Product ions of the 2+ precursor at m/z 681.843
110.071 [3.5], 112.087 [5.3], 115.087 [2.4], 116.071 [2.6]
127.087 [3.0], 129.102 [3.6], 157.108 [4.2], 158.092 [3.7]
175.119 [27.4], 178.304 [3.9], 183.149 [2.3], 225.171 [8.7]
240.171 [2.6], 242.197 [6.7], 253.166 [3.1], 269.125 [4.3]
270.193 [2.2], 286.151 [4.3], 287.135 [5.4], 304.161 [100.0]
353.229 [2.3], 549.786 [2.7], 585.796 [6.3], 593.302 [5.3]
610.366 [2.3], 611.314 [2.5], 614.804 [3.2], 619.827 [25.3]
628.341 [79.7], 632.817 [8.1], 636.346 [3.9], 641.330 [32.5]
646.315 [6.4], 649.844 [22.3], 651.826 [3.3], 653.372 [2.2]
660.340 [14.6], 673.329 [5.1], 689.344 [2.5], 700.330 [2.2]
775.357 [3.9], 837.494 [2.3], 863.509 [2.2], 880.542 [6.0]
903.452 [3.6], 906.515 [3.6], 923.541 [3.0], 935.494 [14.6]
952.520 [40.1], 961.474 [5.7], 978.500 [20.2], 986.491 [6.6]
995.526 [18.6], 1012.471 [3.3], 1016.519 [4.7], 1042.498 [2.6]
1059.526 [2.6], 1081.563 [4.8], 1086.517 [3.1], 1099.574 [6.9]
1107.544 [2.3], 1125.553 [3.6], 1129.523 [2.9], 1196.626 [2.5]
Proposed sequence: RLM[Oxidation]K[Carbamyl]ELNDER
Confidence in the match: very likely, 85%
Runners-up: something else, long shot, 15%
Modified residues: oxidation on M3 and carbamylation on K4; Formula: C54H95N19O20S; Share of listed intensity explained: 38%; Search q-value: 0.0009; Precursor neutral mass: 1361.671 Da; Order not shown by the fragments: R1-L2, M3-K4, L6-D8
Ion assignments: [(304.161, "y2"), (175.119, "y1"), (649.844, "precursor-CH4SO++"), (995.526, "b8-CH4SO"), (242.197, "a2"), (646.315, "y5"), (287.135, "y2-NH3"), (112.087, "immonium R-NH3"), (673.329, "precursor-NH3++"), (286.151, "y2-H2O"), (157.108, "y1-H2O"), (775.357, "y6"), (158.092, "y1-NH3"), (253.166, "b2-NH3"), (1042.498, "b8-NH3"), (1059.526, "b8"), (353.229, "b3-CH4SO"), (653.372, "b5-CH4SO"), (270.193, "b2")]

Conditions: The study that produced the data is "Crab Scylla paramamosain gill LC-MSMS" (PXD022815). Sample: Scylla paramamosain. Digestion was done with trypsin. Precursors were fragmented using HCD; instrument: Orbitrap Fusion Lumos.